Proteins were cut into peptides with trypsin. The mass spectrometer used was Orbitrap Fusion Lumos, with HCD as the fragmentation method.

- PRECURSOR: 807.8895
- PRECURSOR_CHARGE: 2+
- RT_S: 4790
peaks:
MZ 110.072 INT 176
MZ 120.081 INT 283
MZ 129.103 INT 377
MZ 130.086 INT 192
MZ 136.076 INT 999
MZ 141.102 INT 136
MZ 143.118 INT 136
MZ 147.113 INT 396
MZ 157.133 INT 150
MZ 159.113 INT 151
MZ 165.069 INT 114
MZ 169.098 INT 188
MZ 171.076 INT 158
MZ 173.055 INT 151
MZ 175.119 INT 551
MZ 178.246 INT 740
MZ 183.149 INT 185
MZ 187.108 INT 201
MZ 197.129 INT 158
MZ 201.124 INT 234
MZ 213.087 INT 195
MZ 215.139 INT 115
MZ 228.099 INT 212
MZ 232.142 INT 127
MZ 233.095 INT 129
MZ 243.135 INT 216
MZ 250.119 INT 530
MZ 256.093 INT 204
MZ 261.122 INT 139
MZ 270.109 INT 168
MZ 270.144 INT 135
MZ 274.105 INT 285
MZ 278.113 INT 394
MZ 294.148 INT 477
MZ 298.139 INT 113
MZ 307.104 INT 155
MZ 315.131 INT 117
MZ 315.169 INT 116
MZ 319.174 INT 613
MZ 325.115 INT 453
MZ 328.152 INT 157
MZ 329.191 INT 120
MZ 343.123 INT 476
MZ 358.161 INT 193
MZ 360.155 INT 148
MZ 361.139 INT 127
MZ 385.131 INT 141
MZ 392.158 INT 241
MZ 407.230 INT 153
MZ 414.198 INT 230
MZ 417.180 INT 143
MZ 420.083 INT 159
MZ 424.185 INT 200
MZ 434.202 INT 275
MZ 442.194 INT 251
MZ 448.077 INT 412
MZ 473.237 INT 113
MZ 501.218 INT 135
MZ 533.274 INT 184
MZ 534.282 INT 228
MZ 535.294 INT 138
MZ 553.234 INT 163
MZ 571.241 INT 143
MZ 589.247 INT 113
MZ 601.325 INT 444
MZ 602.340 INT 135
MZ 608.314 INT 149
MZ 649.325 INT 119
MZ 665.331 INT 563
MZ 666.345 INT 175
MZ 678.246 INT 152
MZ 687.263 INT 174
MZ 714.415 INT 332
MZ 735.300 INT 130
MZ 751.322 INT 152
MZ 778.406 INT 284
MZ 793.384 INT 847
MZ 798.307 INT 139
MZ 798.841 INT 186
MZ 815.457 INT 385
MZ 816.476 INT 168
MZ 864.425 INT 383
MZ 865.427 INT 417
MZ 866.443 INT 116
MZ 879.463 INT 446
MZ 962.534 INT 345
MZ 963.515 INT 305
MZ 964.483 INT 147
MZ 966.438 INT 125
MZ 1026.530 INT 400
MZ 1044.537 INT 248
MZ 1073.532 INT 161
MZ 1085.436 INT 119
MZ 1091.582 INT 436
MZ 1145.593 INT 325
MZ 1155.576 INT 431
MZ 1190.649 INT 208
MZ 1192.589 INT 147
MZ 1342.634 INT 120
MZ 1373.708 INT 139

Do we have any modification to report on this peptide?
Yes. Mods: oxidation on M14.

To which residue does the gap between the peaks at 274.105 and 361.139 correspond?
The residue mass of serine (S) is 87.032, which matches the gap of 87.034.

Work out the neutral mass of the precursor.
Subtract 1.00728 from the m/z and multiply the result by 2: 1613.764 Da.

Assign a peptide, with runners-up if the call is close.
DGTSVEFTIGSNIM[Oxidation]K 99%

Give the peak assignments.
m/z 665.331: y6
m/z 294.148: y2
m/z 343.123: b4-H2O
m/z 879.463: y8
m/z 1091.582: y10-CH4SO
m/z 1155.576: y10
m/z 1026.530: y9
m/z 147.113: y1
m/z 129.103: y1-H2O
m/z 962.534: y9-CH4SO
m/z 714.415: y7-CH4SO
m/z 274.105: b3
m/z 778.406: y7
m/z 120.081: imm. F
m/z 442.194: b5-H2O
m/z 1190.649: y11-CH4SO
m/z 256.093: b3-H2O
m/z 130.086: y1-NH3
m/z 407.230: y3
m/z 173.055: b2
m/z 608.314: y5
m/z 571.241: b6-H2O
m/z 361.139: b4
m/z 315.169: int SNI
m/z 589.247: b6

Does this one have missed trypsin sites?
There are none.

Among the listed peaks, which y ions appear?
y1, y2, y3, y5, y6, y7, y8, y9 and y10.